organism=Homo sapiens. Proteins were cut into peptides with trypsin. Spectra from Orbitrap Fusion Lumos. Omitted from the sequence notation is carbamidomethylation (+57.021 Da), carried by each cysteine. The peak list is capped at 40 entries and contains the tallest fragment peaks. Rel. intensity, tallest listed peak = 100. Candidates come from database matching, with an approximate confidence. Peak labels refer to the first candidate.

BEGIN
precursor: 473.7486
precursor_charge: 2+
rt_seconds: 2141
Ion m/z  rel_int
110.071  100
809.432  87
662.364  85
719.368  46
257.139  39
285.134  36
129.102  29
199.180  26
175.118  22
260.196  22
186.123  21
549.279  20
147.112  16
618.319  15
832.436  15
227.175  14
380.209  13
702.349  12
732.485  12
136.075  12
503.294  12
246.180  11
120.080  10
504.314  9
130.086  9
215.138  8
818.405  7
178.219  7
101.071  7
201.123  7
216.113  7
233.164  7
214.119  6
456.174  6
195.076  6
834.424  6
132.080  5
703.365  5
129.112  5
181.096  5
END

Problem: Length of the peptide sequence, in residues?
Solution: A total of 7 residues.

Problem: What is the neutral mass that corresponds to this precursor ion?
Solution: 945.483 Da, calculated as (m/z − 1.00728) × 2.

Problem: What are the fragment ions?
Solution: 175.118 y1 +R; 549.279 y4 +ICT; 662.364 y5 +L; 809.432 y6 +F; 285.134 b2 +HF; 380.209 b3-18; 257.139 a2; 199.180 internal LI-28; 227.175 internal LI; 110.071 immonium H; 120.080 immonium F; 129.112 immonium R

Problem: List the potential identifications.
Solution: HFLICTR
P(correct): 99%

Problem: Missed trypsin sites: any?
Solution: No missed cleavages.

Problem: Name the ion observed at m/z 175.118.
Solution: You are looking at y1 at m/z 175.118, which corresponds to the last residue (R), charge 1+.